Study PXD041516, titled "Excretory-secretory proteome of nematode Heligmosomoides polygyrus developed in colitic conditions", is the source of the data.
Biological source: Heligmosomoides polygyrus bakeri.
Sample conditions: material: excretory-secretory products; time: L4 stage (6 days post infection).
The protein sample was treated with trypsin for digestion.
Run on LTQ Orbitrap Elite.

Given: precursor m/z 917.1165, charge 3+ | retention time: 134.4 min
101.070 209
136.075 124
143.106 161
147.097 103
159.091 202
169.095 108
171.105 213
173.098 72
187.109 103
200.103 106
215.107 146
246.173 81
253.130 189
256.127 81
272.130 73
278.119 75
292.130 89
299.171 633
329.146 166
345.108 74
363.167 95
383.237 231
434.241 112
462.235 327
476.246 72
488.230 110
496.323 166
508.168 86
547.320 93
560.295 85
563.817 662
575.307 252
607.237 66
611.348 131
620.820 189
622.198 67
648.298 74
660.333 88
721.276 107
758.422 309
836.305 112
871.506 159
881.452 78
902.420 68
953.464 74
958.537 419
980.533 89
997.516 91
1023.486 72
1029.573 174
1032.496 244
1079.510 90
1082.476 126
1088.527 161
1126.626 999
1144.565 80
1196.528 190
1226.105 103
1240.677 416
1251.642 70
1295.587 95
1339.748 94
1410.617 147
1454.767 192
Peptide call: VAQYINDDYNVDVNPASIFDIHVK (confidence 0.99)
Precursor mass error: -4.3 ppm; Matched intensity: 63%; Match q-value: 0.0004; Species: Heligmosomoides polygyrus; Neutral mass: 2748.328 Da; Order taken from the database: V1-Q3, I5-Y9, H22-K24
Assignments:
  1126.626 y10
  563.817 y10++
  299.171 b3
  958.537 y8
  1240.677 y11
  462.235 b4
  758.422 y6
  383.237 y3
  101.070 immonium Q
  1454.767 y13
  1196.528 b10
  1029.573 y9
  496.323 y4
  329.146 NVD internal
  871.506 y7
  1410.617 b12
  611.348 y5
  1082.476 b9
  136.075 immonium Y
  434.241 a4
  200.103 AQ internal
  1226.105 y21++
  363.167 AQY internal
  1295.587 b11
  1339.748 y12
  1079.510 y19-NH3++
  292.130 QY internal
  508.168 NDDY internal
  1144.565 y20++